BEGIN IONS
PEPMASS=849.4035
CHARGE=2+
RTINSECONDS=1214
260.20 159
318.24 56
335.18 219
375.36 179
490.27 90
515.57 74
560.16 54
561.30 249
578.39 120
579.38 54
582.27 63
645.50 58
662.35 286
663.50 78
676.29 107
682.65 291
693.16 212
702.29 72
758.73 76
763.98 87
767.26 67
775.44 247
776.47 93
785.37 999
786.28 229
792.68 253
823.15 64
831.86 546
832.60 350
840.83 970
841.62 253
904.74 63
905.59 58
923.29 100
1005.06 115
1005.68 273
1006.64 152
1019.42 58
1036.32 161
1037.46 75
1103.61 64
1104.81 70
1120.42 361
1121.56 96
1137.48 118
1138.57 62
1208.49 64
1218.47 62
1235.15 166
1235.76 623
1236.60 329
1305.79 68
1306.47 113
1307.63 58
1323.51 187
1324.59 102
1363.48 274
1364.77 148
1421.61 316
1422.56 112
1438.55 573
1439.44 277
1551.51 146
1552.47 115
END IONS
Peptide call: NGYKDDTELTADDLK
Probability: 99%
Modified residues: none
Calculated monoisotopic mass: 1696.7792 Da
Matched intensity: 71%
Bond coverage: 13 of 14
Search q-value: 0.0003
Stretches of unproven order: T7-E8
Labelled peaks:
- y2, 260.20
- y3, 375.36
- y4, 490.27
- y6, 662.35
- y7, 775.44
- y9, 1005.68
- y10, 1120.42
- y11, 1235.76
- y12, 1363.48
- y12^2, 682.65
- y13^2, 763.98
- y14^2, 792.68
- b3, 335.18
- b5, 578.39
- b6, 693.16
- b8, 923.29
- b9, 1036.32
- b10, 1137.48
- b11, 1208.49
- b12, 1323.51
- b13, 1438.55
- b14, 1551.51
- y10-17, 1103.61
- y11-17, 1218.47
- b3-17, 318.24
- b5-18, 560.16
- b6-17, 676.29
- b9-17, 1019.42
- b12-17, 1306.47
- b13-17, 1421.61
- y5 or b5-17, 561.30
- precursor-18^2, 840.83
- b5 iso1, 579.38
- y6 iso1, 663.50
- y7 iso1, 776.47
- y9 iso1, 1006.64
- b9 iso1, 1037.46
- y10 iso1, 1121.56
- b10 iso1, 1138.57
- y11 iso1, 1236.60
- b12-17 iso1, 1307.63
- b12 iso1, 1324.59
- b13-17 iso1, 1422.56
- b13 iso1, 1439.44
- b14 iso1, 1552.47

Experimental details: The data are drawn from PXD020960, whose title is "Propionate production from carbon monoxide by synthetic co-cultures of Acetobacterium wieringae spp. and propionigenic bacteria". Species listed for the study: Acetobacterium wieringae and Anaerotignum neopropionicum DSM 3847. The sample: strain: Acetobacterium wieringae strain JM + Anaerotignum neopropionicum DSM 3847; material: cell pellet; treatment: carbon monoxide with 20 mM acetate; medium: basal medium with 1 mM formate, 0.1 g/L yeast extract, 20 mM acetate, CO/N2/CO2 (50:30:20) headspace; time: day 4; extract: SDS lysate, in-gel trypsin digest; fraction: gel slice 1. The protease used was trypsin. Instrument and fragmentation method: LTQ Orbitrap, CID. Fragments were measured at unit resolution, so match them within 0.5 m/z.